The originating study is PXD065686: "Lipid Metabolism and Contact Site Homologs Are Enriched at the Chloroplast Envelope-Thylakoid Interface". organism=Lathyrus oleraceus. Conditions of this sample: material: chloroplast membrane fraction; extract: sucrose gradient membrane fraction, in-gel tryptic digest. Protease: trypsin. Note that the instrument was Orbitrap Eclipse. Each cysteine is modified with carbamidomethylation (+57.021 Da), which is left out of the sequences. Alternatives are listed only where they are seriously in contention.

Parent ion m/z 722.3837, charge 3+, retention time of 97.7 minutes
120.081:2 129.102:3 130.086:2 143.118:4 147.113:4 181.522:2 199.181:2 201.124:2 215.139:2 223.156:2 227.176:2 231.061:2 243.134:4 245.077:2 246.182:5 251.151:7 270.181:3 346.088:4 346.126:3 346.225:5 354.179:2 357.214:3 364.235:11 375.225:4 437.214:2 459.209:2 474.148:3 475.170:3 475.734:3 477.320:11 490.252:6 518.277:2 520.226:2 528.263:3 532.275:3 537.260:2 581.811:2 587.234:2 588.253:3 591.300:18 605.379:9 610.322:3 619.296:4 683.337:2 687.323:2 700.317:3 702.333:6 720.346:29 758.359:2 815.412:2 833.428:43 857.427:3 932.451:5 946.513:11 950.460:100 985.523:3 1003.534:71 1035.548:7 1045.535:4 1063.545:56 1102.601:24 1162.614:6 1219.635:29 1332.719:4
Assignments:
ion	m/z
y1 +K	147.11
y2 +V	246.18
y3 +E	375.23
y4 +D	490.25
y5 +T	591.30
y6 +E	720.35
y7 +L	833.43
y8 +I	946.51
y9 +G	1003.53
y10 +V	1102.60
b2 +HL	251.15
b3 +I	364.24
b4 +L	477.32
b5 +Q	605.38
b8 +DDD	950.46
b8^2	475.73
b9 +I	1063.55
b9^2	532.28
b10 +V	1162.61
b10^2	581.81
b11 +G	1219.64
b11^2	610.32
b12 +I	1332.72
y1-H2O	129.10
y1-NH3	130.09
y3-H2O	357.21
y6-H2O	702.33
y7-H2O	815.41
y9-H2O	985.52
b3-H2O	346.23
b8-H2O	932.45
b9-H2O	1045.54
a2	223.16
a9	1035.55
int. LI-CO	199.18
int. LE-CO	215.14
int. LI	227.18
int. DD	231.06
int. LE	243.13
int. DE	245.08
int. IVG	270.18
int. DDD	346.09
int. ETD	346.13
int. LETD	459.21
int. QDDD	474.15
int. ETDE	475.17
Best candidate: HLILQDDDIVGILETDEVK
Confidence: confident
Modifications: none
Bonds covered: 15 of 18
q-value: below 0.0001
Protein's organism: Pisum sativum
Order taken from the database: H1-L2